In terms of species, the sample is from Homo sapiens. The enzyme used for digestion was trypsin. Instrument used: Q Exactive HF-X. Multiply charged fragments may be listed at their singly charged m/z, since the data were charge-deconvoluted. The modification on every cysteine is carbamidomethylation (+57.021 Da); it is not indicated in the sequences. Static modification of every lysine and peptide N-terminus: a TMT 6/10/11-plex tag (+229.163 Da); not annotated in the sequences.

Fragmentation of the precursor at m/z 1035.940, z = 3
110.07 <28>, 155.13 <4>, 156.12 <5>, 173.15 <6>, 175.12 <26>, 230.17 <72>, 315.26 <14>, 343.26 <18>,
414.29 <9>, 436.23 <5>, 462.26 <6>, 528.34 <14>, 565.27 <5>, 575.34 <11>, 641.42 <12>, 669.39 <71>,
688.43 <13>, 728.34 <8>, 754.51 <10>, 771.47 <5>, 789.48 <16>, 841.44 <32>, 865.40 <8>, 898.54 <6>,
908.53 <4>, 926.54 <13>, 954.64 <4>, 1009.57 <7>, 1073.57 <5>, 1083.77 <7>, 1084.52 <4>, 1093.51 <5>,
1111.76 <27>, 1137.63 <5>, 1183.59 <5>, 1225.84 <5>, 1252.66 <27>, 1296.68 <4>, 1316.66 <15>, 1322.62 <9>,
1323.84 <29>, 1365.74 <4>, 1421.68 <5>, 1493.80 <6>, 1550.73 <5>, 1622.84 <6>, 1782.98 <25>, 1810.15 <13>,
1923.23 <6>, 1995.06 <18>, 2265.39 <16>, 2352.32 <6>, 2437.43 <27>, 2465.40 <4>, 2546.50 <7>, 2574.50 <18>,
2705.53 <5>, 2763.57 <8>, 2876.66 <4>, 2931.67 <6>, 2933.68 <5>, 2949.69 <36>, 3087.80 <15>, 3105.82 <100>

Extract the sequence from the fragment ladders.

The precursor appears at m/z 1035.940 with charge 3+; its neutral mass is 3104.798 Da.

y ladder, read from the C-terminal end, beginning with water plus a proton (19.018):
y1 175.12: +156.10 = R
y? 669.39: +494.27 = a stretch that the mass alone does not identify
y? 841.44: +172.05 = a gap that may be D + G (this step gives no order)
y? 1084.52: +243.08 = a gap that may be D + Q, or E + N (this step gives no order)
y? 1183.59: +99.07 = V
y? 1296.68: +113.09 = L/I
y? 1782.98: +486.30 = a gap that may be E + K(+229.16) (this step gives no order)
y? 1995.06: +212.08 = a gap that may be D + P (this step gives no order)
y? 2352.32: +357.26 = K(+229.16)
y? 2465.40: +113.08 = L/I
y? 2763.57: +298.17 = a stretch that the mass alone does not identify
Difference between MH+ and the last y ion: 342.24 = L/I with the terminal +229.16

b series, reading in from the N-terminus, initial value a proton (1.007):
b1 343.26: +342.25 = L/I with the terminal +229.16
b2 414.29: +71.03 = A
b3 528.34: +114.05 = N
b4 641.42: +113.08 = L/I
b5 754.51: +113.09 = L/I
b6 1111.76: +357.25 = K(+229.16)
b8 1323.84: +212.08 = a gap that may be D + P (this step gives no order)
b10 1810.15: +486.31 = a gap that may be E + K(+229.16) (this step gives no order)
b11 1923.23: +113.08 = L/I
b? 2265.39: +342.16 = a stretch that the mass alone does not identify
b? 2437.43: +172.04 = a gap that may be D + G (this step gives no order)
b? 2574.50: +137.07 = H
b? 2705.53: +131.03 = M
Beyond the last b ion, up to the whole peptide (MH+, less water): 382.26 = a stretch that the mass alone does not identify

Joining the ladders at b 2705.53 and y 175.12: 226.16 = maybe L/I + L/I

The steps fix LANLLK[212.08][486.31]LV[243.08][172.04]HM[226.16]R, where a mass stands for residues that they leave open. Any L could be I.

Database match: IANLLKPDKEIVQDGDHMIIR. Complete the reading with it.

The gap of 212.08 is PD, calculated 212.080.
The gap of 486.31 is K(+229.16)E, calculated 486.300.
The gap of 243.08 is QD, calculated 243.086.
The gap of 172.04 is GD, calculated 172.048.
The gap of 226.16 is II, calculated 226.168.
Calculated mass 3104.799 Da; observed 3104.798 Da.

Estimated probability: 99%
Ions assigned: y1 (175.12) | y5 (669.39) | y7 (841.44) | y9 (1084.52) | y10 (1183.59) | y11 (1296.68) | y13 (1782.98) | y15 (1995.06) | y16 (2352.32) | y17 (2465.40) | y20 (2763.57) | b1 (343.26) | b2 (414.29) | b3 (528.34) | b4 (641.42) | b5 (754.51) | b6 (1111.76) | b8 (1323.84) | b10 (1810.15) | b11 (1923.23) | b14 (2265.39) | b16 (2437.43) | b17 (2574.50) | b18 (2705.53) | a1 (315.26) | a6 (1083.77) | a17 (2546.50) | precursor (3105.82) | H immonium (110.07) | intact tag (230.17)